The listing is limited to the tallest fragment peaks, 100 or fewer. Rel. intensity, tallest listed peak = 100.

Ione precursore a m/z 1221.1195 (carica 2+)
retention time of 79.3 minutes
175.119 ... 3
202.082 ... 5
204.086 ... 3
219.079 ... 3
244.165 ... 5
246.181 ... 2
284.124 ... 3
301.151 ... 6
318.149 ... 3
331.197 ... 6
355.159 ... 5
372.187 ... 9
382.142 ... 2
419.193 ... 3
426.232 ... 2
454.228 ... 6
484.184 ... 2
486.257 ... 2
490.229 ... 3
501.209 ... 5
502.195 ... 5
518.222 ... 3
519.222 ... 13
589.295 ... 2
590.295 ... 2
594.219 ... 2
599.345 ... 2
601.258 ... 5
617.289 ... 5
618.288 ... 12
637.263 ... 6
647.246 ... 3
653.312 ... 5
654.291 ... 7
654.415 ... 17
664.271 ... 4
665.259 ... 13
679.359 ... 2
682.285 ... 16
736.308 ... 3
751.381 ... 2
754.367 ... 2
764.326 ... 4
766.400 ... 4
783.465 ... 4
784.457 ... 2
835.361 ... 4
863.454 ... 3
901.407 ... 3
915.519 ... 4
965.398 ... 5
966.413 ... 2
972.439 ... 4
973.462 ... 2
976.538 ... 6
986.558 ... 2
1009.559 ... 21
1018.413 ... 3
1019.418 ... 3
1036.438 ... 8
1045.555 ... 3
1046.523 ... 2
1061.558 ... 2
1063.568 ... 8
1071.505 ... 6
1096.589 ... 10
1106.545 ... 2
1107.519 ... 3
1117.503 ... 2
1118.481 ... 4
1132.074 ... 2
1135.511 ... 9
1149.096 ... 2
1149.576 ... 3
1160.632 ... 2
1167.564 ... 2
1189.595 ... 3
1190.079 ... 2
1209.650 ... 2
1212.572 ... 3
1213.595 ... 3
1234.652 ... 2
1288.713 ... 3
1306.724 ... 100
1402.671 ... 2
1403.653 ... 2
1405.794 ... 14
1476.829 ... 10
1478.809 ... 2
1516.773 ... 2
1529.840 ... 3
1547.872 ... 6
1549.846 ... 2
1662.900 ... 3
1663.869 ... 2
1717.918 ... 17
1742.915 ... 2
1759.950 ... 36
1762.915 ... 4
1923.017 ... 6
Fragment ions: 202.08 is b2; 219.08 is internal AM(ox); 244.17 is y2; 284.12 is b3-NH3; 301.15 is b3; 318.15 is internal VAM(ox); 331.20 is y3; 355.16 is b4-NH3; 372.19 is b4; 382.14 is internal AM(ox)Y; 454.23 is internal PDAAV; 501.21 is b5-H2O; 502.20 is b5-NH3; 519.22 is b5; 618.29 is b6-CH4SO; 653.31 is internal PLSPEE; 654.29 is a6; 654.42 is y6; 664.27 is b6-H2O; 665.26 is b6-NH3; 682.29 is b6; 783.47 is y7; 901.41 is b9-CH4SO; 965.40 is b9; 972.44 is b10-CH4SO; 1009.56 is y9; 1019.42 is b10-NH3; 1036.44 is b10; 1071.51 is b11-CH4SO; 1096.59 is y10; 1107.52 is a11; 1117.50 is b11-H2O; 1118.48 is b11-NH3; 1135.51 is b11; 1288.71 is y12-H2O; 1306.72 is y12; 1405.79 is y13; 1476.83 is y14; 1529.84 is y15-H2O; 1547.87 is y15; 1662.90 is y16; 1742.92 is y17-NH3; 1759.95 is y17; 1923.02 is y18
Rank 1: SNVAM(ox)YPDAAVPLSPEEPLLSPK
How sure: 99%
Modifications: oxidation on M5; Elemental formula: C109H173N25O36S; Theoretical neutral mass: 2440.2196 Da; Precursor error: +2.0 ppm; Bond coverage: 16 of 22; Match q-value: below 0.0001; From protein: NADH dehydrogenase [ubiquinone] 1 alpha subcomplex subunit 8 (A0A7M6UM80); Measured neutral mass: 2440.224 Da

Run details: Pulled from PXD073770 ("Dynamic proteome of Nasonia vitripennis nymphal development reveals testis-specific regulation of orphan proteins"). Sample source (organism): Nasonia vitripennis. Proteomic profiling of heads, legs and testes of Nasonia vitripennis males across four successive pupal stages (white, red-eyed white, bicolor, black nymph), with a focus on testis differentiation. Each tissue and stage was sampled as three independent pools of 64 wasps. Protease for the digest: trypsin. Source instrument: Q Exactive HF.